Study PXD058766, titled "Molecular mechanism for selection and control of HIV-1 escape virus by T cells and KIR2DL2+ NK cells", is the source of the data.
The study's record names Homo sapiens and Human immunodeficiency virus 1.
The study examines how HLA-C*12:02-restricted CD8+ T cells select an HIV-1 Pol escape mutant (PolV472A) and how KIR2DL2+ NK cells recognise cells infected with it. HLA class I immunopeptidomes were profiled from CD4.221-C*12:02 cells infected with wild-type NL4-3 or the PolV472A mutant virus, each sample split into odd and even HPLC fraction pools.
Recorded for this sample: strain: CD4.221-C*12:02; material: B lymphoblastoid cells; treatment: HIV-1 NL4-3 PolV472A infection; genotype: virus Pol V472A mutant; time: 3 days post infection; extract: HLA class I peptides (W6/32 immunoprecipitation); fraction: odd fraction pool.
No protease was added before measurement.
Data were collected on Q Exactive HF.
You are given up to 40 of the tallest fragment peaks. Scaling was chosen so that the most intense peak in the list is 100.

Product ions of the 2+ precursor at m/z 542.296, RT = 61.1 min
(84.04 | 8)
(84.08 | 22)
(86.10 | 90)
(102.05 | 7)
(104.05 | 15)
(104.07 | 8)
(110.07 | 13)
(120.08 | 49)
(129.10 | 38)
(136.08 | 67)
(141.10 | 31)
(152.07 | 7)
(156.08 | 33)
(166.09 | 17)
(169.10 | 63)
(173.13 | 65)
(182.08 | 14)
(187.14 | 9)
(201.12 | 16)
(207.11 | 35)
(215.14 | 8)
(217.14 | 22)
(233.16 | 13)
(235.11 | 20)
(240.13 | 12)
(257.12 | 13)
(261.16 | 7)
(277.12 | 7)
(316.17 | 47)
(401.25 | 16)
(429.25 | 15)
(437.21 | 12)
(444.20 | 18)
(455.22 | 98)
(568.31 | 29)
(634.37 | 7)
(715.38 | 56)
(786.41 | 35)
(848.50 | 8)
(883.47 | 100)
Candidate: SLPAFLPTTH
How sure: 99%
Could also be: none found
Modifications: none
Molecular formula: C51H78N12O14
Calculated monoisotopic mass: 1082.5760 Da
Cleavages seen: 7 of 9
From protein: Tensin-1 (TNS1, Q9HBL0)
Location: 943-952
Protein's organism: Homo sapiens
Order not shown by the fragments: S1-L2, P7-T8
What each peak is: y1 at 156.08; y2 at 257.12; y4 at 455.22; y5 at 568.31; y6 at 715.38; y7 at 786.41; y8 at 883.47; b2 at 201.12; y4-H2O at 437.21; a2 at 173.13; PA-CO internal at 141.10; PA internal at 169.10; FL-CO internal at 233.16; FL internal at 261.16; PAF internal at 316.17; LPAF internal at 429.25; imm(L/I) at 86.10; imm(H) at 110.07; imm(F) at 120.08